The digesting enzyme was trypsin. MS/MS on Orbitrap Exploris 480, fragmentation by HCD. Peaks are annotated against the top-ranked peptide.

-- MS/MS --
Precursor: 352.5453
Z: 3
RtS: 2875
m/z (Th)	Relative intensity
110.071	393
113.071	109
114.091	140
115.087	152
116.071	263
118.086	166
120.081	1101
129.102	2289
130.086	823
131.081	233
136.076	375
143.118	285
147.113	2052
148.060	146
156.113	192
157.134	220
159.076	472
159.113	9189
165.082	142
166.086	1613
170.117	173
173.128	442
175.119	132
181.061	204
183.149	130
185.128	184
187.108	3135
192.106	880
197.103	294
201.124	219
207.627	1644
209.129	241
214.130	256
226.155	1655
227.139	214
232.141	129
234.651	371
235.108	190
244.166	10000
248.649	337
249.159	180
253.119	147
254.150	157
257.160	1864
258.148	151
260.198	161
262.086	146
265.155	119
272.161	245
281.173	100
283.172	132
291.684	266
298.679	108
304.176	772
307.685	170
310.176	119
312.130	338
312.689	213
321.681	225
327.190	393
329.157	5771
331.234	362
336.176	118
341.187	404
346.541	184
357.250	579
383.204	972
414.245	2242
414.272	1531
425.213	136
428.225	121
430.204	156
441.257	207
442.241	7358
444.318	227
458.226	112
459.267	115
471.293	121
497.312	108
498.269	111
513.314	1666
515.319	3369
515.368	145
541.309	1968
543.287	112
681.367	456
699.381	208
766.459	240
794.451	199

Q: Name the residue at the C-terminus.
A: Residue: lysine (K).

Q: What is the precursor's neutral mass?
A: With 1.00728 as the proton mass, (m/z − 1.00728) × 3 = 1054.614 Da.

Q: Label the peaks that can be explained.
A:
| m/z | ion |
|---|---|
| 147.113 | y1 |
| 244.166 | y2 |
| 357.250 | y3 |
| 414.272 | y4 |
| 515.319 | y5 |
| 214.130 | b2 |
| 329.157 | b3 |
| 165.082 | b3++ |
| 442.241 | b4 |
| 541.309 | b5 |
| 321.681 | b6++ |
| 699.381 | b7 |
| 129.102 | y1-H2O |
| 130.086 | y1-NH3 |
| 226.155 | y2-H2O |
| 227.139 | y2-NH3 |
| 497.312 | y5-H2O |
| 249.159 | y5-H2O++ |
| 197.103 | b2-NH3 |
| 312.130 | b3-NH3 |
| 425.213 | b4-NH3 |
| 681.367 | b7-H2O |
| 341.187 | b7-H2O++ |
| 794.451 | b8-H2O |
| 414.245 | a4 |
| 513.314 | a5 |
| 346.541 | precursor-H2O+++ |
| 131.081 | internal TG-CO |
| 159.076 | internal TG |
| 173.128 | internal VT-CO |
| 201.124 | internal VT |
| 254.150 | internal TGL-H2O |
| 272.161 | internal TGL |

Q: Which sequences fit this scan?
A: GRDLVTGLPK
Confidence: high